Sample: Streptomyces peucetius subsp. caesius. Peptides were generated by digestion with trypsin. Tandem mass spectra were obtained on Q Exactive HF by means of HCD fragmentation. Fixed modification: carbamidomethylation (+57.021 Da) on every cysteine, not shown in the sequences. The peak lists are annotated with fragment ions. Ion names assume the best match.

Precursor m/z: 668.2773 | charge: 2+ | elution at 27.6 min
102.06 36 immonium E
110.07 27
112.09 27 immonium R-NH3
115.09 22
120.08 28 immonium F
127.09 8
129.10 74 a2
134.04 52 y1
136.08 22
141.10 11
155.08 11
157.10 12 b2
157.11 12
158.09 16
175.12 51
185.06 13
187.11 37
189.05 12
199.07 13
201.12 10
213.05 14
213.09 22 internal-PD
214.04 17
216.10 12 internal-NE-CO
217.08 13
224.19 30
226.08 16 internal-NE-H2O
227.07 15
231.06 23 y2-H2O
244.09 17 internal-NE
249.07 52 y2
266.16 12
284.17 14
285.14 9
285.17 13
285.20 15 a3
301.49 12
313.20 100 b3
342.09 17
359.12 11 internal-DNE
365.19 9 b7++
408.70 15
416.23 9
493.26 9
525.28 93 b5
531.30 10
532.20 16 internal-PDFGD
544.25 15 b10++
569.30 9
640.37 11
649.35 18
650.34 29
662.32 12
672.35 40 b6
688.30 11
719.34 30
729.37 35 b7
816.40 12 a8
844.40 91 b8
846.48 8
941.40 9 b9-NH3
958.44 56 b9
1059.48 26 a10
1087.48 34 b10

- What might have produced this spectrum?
  GVRPDFGDNEDD
Estimated confidence: 0.99

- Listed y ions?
  y1 and y2.

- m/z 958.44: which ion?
  Peak m/z 958.44 -> b9: the first 9 residues (GVRPDFGDN), charge 1+.

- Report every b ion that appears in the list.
  b2, b3, b5, b6, b7, b8, b9 and b10.